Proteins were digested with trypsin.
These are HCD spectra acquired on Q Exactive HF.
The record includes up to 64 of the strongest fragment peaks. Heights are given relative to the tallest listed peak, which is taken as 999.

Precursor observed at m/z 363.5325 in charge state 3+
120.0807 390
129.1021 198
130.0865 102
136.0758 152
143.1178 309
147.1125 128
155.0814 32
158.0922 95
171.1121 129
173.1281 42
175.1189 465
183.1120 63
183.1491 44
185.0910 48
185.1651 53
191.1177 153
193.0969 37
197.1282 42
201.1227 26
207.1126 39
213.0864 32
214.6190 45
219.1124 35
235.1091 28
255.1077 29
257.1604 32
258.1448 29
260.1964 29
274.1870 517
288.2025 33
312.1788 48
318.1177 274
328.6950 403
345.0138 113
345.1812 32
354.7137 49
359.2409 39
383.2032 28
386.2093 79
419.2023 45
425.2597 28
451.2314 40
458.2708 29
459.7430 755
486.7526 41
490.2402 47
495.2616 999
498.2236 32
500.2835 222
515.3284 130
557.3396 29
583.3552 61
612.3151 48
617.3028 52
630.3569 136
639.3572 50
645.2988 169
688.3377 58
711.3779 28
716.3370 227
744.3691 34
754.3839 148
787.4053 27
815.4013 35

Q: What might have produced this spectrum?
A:
1) VAFDRPEVR [firm, 99%]

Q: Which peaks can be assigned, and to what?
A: 120.08 is Imm-F | 143.12 is a(2) | 158.09 is y(1)-NH3 | 171.11 is b(2) | 175.12 is y(1) | 191.12 is int(AF-CO) | 219.11 is int(AF) | 257.16 is y(2)-NH3 | 274.19 is y(2) | 328.70 is y(5)²⁺ | 383.20 is int(RPE) | 386.21 is y(6)²⁺ | 419.20 is int(FDR) | 451.23 is y(7)-NH3²⁺ | 459.74 is y(7)²⁺ | 486.75 is y(8)-NH3²⁺ | 490.24 is int(AFDR) | 495.26 is y(8)²⁺ | 500.28 is y(4) | 639.36 is y(5)-NH3 | 754.38 is y(6)-NH3 | 787.41 is a(7) | 815.40 is b(7)

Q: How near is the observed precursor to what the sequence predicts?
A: Error -1.6 ppm vs. calculated m/z 363.5331.